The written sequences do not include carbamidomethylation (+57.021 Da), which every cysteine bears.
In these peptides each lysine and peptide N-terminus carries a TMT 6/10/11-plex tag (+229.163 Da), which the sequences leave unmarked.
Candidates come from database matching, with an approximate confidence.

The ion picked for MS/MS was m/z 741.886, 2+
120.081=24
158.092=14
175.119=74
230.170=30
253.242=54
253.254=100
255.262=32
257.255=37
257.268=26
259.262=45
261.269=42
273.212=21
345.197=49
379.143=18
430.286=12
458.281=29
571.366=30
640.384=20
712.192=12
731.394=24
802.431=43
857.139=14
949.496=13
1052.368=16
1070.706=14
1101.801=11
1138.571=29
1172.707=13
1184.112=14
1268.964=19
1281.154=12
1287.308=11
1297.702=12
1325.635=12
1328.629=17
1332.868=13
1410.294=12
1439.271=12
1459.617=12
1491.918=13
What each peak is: Imm-F (120.081); y1-NH3+ (158.092); y1+ (175.119); cleaved tag (230.170); b1+ (345.197); internal CAF (379.143); a2+ (430.286); b2+ (458.281); b3+ (571.366); b4+ (731.394); b5+ (802.431); b6+ (949.496); y9+ (1138.571)
Rank 1: DLICAFLMDR (prob. 99%)
Mods: only the fixed ones
Elemental formula: C62[13C]4H108N15[15N]O18S2
Theoretical neutral mass: 1481.7573 Da
Bonds covered: 7 of 9
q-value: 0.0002
Protein match: non-specific serine/threonine protein kinase (MGAL_10B030722, A0A8B6GUF9)
Taxon: Mytilus galloprovincialis
Neutral mass: 1481.757 Da
Stretches of unproven order: L7-D9

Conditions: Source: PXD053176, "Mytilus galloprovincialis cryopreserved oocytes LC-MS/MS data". Taxonomy: Mytilus galloprovincialis. Protein extraction, acetone precipitation, TCEP reduction, iodoacetamide alkylation, trypsin digestion, TMT10plex labelling, multiplexing and pre-fractionation into 8 fractions; LC-ESI-MS/MS on an LTQ Orbitrap Elite. Conditions of this sample: material: oocytes; multiplexed conditions: seawater control, DMSO 1.5 M, ethylene glycol 1.5 M, each cryoprotectant with flash freezing or monitored slow freezing; fraction: 6. The protease used was trypsin. Instrument for these spectra: LTQ Orbitrap Elite.